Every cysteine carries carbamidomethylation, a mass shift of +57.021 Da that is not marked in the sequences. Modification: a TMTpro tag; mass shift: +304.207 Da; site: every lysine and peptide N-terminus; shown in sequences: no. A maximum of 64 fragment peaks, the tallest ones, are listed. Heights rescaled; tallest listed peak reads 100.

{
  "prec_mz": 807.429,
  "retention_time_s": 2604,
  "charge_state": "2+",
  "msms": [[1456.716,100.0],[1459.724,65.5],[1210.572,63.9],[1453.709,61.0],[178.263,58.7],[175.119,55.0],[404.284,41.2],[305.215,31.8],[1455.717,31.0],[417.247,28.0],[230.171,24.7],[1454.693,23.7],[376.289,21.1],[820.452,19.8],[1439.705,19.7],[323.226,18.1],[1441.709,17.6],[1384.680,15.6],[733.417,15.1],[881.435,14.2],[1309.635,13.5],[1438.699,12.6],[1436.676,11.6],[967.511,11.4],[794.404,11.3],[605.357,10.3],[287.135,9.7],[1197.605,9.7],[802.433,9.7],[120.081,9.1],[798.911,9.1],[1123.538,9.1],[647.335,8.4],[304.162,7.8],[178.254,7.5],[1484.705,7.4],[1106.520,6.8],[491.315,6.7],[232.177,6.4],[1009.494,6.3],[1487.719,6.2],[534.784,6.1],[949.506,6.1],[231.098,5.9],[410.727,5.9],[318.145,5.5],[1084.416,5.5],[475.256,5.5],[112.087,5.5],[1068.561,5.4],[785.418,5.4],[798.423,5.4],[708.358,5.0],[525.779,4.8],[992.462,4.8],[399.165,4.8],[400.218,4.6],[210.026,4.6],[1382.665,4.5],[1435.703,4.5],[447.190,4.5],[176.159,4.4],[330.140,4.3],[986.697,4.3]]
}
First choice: VSNQSFTEIER (99%)
Modifications: only the fixed ones
Chemical formula: C63[13C]7H113N17[15N]2O24
Organism: Mus musculus
Observed mass: 1612.843 Da
Residues whose order the peaks leave open: none
Peak identities: y1 175.119, y2 304.162, y3 417.247, y5 647.335, y6 794.404, y7 881.435, y8 1009.494, y9 1123.538, y10 1210.572, b1 404.284, b2 491.315, b3 605.357, b4 733.417, b5 820.452, b6 967.511, b7 1068.561, b8 1197.605, y2-NH3 287.135, y3-NH3 400.218, y8-NH3 992.462, y9-NH3 1106.520, b5-H2O 802.433, b6-H2O 949.506, a1 376.289, parent-H2O^2 798.423, parent-NH3^2 798.911, internal SNQ 330.140, immonium R-NH3 112.087, immonium F 120.081, cleaved tag 305.215

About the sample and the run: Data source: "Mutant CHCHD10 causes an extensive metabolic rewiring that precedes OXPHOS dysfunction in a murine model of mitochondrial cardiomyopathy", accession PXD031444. Organism(s): Mus musculus. Sample details: material: heart. The enzyme used for digestion was trypsin. Run on Orbitrap Fusion Lumos, fragmented with HCD.